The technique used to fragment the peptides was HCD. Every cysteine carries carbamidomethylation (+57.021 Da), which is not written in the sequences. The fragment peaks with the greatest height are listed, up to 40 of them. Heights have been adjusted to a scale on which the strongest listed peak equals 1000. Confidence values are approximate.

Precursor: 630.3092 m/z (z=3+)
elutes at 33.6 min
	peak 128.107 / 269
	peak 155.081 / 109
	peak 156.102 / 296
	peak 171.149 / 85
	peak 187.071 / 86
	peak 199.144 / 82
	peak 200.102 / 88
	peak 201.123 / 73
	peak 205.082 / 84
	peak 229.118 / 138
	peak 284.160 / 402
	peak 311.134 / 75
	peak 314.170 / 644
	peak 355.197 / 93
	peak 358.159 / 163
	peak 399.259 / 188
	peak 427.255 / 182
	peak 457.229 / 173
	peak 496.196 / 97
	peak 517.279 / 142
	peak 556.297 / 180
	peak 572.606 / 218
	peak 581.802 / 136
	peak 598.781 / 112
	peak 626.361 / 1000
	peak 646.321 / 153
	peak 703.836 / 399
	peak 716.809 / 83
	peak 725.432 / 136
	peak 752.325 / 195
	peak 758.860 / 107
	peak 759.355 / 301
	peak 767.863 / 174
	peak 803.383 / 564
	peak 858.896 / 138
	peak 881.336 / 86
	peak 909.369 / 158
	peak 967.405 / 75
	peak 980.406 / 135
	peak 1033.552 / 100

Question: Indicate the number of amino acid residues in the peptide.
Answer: 17 residues in total.

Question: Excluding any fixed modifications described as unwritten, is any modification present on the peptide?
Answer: Yes, record acetylation on the N-terminus.

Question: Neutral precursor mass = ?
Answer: 1887.906 Da, from (m/z − 1.00728) × 3.

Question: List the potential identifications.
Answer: [+42.0106]-LQAQDEEGGGHVPERPK - 99%

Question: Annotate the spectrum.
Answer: [(128.107, "a1"), (156.102, "b1"), (187.071, "internal-EG"), (200.102, "internal-QA"), (284.160, "b2"), (355.197, "b3"), (517.279, "y10(2+)"), (581.802, "y11(2+)"), (626.361, "y5"), (646.321, "y12(2+)"), (703.836, "y13(2+)"), (725.432, "y6"), (758.860, "y14-H2O(2+)"), (759.355, "y14-NH3(2+)"), (767.863, "y14(2+)"), (803.383, "y15(2+)"), (858.896, "y16-NH3(2+)"), (1033.552, "y10")]